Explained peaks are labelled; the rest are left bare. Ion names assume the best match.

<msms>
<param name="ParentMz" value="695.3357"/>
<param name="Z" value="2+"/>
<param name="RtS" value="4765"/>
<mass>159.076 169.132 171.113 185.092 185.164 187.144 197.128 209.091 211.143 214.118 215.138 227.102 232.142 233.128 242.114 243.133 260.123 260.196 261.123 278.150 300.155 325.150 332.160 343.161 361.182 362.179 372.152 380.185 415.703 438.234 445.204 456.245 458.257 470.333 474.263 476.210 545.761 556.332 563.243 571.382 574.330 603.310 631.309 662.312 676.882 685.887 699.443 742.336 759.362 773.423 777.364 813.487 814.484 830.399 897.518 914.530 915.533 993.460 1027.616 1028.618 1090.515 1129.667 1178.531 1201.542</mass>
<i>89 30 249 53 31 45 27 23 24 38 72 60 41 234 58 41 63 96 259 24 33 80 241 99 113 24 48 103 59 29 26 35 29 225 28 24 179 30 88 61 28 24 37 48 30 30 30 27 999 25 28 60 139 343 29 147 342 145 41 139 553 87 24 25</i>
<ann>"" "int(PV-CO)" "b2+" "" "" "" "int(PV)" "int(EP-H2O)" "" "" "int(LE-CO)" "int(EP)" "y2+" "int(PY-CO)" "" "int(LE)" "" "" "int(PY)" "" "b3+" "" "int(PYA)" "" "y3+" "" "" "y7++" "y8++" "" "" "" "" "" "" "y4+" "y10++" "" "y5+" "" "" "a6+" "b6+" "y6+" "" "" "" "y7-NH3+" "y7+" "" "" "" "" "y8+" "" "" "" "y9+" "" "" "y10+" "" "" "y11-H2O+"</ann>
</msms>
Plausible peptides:
  GLEPYAPVSDEGR, 99%
Theoretical neutral mass: 1388.6572 Da; Precursor error: -0.3 ppm; Explained intensity: 63%; Cleavages seen: 10 of 12; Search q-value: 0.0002; Protein: Isoleucine--tRNA ligase (ileS, O66651); Residues: 363-375; Organism: Aquifex aeolicus; Precursor neutral mass: 1388.657 Da; Cleavage: one end was not made by the enzyme; Order taken from the database: G1-L2, G12-R13

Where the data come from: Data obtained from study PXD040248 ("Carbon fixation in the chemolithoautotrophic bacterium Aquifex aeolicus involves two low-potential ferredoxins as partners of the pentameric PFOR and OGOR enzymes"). Organism of origin: Aquifex aeolicus. Experimental condition: strain: VF5; material: cells; medium: SME mineral medium with thiosulfate under H2/CO2; time: late exponential phase; extract: total protein extract (5% SDS), S-Trap digestion. Digestion enzyme: trypsin. Setup: Q Exactive, HCD.